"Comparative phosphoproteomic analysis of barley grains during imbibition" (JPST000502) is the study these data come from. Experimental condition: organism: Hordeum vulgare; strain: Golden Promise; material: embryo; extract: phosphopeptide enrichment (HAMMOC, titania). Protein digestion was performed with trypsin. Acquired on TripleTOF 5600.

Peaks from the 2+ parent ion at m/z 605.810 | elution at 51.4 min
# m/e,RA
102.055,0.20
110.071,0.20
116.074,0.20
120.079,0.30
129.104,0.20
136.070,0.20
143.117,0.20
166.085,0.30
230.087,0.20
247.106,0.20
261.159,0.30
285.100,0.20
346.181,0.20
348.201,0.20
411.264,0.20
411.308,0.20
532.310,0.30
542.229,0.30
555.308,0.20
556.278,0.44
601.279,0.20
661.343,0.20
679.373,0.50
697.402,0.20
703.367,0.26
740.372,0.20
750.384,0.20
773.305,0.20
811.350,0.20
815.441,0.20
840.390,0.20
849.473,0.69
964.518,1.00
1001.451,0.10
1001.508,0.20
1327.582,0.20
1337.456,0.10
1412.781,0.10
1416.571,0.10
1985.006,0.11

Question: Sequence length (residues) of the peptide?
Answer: Number of residues: 11.

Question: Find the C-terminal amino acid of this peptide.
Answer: Lysine, K.

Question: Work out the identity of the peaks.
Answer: 261.159: y2, 532.310: y5, 679.373: y6, 849.473: y8, 964.518: y9, 556.278: y10++, 129.104: y1-H2O, 120.079: immonium F

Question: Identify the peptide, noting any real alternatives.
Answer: VM[Oxidation]DGLFSLANK (confident, 99%)

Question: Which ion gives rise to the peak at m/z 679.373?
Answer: The peak at m/z 679.373 belongs to y6, i.e. the last 6 residues (FSLANK), charge 1+.